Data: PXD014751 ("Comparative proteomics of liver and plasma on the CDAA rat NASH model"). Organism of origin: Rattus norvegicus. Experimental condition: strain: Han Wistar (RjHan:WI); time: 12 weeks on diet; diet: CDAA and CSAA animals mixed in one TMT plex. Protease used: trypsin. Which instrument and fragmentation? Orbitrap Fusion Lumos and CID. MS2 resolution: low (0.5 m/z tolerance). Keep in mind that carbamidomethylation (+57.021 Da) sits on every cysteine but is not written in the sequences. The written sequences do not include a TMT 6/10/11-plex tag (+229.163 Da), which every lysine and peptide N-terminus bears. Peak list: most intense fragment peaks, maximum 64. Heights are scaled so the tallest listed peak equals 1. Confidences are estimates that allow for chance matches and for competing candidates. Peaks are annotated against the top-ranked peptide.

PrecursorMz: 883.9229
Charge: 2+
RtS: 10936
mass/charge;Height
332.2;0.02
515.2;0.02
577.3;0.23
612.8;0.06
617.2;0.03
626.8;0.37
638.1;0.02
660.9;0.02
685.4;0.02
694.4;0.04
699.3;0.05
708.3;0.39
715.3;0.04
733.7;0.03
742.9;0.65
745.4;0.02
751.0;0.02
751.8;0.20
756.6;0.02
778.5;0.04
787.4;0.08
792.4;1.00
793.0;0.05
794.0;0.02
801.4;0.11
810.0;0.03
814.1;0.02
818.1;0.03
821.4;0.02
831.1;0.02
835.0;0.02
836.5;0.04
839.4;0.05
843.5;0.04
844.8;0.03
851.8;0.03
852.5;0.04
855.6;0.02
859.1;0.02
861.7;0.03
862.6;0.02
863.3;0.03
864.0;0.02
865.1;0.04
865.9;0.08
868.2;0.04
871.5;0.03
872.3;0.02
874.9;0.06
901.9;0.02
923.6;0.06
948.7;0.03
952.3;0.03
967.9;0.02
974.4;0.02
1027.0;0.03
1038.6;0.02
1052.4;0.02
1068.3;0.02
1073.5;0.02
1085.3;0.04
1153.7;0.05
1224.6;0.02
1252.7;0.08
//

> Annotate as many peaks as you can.
715.3 -> b5; 852.5 -> b6 +H; 923.6 -> b7 +A; 1038.6 -> b8 +D; 1153.7 -> b9 +D; 577.3 -> b9++; 1252.7 -> b10 +V; 626.8 -> b10++; 708.3 -> b11++ +Y; 751.8 -> b12++ +S; 801.4 -> b13++ +V; 742.9 -> b12-H2O++

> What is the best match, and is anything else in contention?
{"DVVGDHADDVYSVF": "high"}

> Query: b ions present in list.
b5, b6, b7, b8, b9, b10, b11, b12 and b13.